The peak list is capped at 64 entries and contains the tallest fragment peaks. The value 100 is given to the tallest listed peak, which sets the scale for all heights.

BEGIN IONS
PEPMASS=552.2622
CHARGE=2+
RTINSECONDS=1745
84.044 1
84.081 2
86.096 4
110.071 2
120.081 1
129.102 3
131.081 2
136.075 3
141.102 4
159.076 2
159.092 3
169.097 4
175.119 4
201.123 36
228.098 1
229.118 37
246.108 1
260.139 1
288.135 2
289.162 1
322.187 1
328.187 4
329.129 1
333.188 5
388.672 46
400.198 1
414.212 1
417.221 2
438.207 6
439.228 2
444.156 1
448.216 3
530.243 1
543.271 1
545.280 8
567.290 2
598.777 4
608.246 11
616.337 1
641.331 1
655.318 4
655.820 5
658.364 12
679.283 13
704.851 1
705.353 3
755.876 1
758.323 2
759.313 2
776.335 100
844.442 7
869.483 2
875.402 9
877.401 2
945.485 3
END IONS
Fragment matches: y1 = 175.119, y3 = 333.188, y4 = 448.216, y5 = 608.246, y6 = 679.283, y7 = 776.335, y7++ = 388.672, y8 = 875.402, y8++ = 438.207, b2 = 229.118, b3 = 328.187, y7-H2O = 758.323, y7-NH3 = 759.313, a2 = 201.123, internal-AS-CO = 131.081, internal-PA-CO = 141.102, internal-AS = 159.076, internal-PA = 169.097, internal-PAC(cam) = 329.129, internal-PAC(cam)D = 444.156, Imm-L/I = 86.096
Potential peptides: {"DIVPAC(cam)DASR": "near certain, 99%"}
Calculated mass: 1102.5077 Da; Error: +1.9 ppm; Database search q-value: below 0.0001; Measured neutral mass: 1102.510 Da; Stretches of unproven order: D1-I2, A8-S9

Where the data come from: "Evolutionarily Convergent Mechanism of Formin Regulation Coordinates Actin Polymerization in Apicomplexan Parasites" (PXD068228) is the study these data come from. Sample: Toxoplasma gondii ME49. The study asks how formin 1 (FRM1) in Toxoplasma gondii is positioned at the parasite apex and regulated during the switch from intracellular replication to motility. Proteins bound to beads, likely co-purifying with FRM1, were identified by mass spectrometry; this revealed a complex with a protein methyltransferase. The sample: strain: ME49; extract: in-gel tryptic digest. Digestion of the proteins employed trypsin. MS instrument: Orbitrap Eclipse.